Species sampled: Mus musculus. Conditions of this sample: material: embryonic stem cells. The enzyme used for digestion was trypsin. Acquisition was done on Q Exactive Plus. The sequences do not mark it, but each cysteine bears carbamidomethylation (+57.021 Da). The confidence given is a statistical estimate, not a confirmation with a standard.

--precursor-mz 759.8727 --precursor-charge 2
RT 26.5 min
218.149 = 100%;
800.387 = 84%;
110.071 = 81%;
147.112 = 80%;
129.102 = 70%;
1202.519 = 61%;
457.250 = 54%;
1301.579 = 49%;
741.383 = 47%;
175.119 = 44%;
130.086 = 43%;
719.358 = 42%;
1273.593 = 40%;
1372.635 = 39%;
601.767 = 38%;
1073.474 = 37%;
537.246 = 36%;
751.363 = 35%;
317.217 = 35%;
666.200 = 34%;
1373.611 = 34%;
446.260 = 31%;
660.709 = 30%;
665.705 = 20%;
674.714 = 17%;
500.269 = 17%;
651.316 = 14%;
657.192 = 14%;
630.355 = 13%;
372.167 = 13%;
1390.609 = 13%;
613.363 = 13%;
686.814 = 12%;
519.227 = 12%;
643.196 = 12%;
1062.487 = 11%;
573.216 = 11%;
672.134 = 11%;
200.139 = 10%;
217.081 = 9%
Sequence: RKGDEVDGTDEVAK
How sure: 90%
Calculated mass: 1517.7322 Da
Precursor error: -0.9 ppm
Share of listed intensity explained: 67%
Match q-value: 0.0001
From protein: Poly [ADP-ribose] polymerase 1 (Parp1, P11103)
Location: 208-221
Taxon: Mus musculus
Precursor neutral mass: 1517.731 Da
Residues the ladder does not order: R1-D4, E5-D7, G8-D10
What each peak is: y2 218.149, b7 800.387, y1 147.112, y1-18 129.102, b11 1202.519, b4 457.250, b12 1301.579, y1-17 130.086, y7 719.358, a12 1273.593, b13 1372.635, b11^2 601.767, b10 1073.474, b10^2 537.246, precursor-17^2 751.363, y3 317.217, y4 446.260, b13^2 686.814, y10 1062.487, y2-18 200.139, TD internal 217.081